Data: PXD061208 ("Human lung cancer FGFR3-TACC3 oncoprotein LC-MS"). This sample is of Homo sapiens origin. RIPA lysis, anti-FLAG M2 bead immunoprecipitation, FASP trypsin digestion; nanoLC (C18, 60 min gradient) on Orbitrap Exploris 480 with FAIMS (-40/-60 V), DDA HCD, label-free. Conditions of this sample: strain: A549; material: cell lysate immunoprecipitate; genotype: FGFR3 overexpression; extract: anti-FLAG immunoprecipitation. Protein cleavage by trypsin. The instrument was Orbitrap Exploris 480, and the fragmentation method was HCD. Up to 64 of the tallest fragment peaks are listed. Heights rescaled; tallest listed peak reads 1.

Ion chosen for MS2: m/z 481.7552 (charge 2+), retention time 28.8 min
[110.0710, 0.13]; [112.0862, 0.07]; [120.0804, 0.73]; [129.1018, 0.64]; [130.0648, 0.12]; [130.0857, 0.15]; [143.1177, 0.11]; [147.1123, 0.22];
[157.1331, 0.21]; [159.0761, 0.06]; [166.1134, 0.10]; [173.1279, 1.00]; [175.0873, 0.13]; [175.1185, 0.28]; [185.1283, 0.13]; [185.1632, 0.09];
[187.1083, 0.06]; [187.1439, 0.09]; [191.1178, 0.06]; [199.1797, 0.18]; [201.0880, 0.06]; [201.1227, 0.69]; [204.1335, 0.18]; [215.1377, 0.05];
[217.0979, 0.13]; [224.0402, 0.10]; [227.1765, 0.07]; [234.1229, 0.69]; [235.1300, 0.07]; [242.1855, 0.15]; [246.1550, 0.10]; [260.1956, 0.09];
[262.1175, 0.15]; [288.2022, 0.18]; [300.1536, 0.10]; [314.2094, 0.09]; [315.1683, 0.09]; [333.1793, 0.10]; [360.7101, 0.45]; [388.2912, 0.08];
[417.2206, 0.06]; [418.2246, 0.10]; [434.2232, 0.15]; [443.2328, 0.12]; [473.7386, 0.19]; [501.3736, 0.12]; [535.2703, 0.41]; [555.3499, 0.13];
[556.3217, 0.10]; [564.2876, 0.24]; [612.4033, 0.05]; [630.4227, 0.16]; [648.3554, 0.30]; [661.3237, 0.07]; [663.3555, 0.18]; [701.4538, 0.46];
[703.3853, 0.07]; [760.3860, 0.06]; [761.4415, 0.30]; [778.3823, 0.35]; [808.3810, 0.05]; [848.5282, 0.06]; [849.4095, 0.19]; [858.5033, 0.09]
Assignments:
ion	m/z
y1	175.1185
y3	417.2206
y4	564.2876
y5	663.3555
y6	778.3823
b2	185.1283
b3	300.1536
a2	157.1331
R-NH3 immonium	112.0862
F immonium	120.0804
Possible sequences: {"LADVFNQR": 0.99}
Mods: none; Formula: C42H67N13O13; Error: -2.4 ppm; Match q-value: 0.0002; Protein: Polyribonucleotide 5'-hydroxyl-kinase Clp1 (CLP1, Q92989); Location: 207-214; Measured neutral mass: 961.496 Da; Order not shown by the fragments: L1-A2, N6-Q7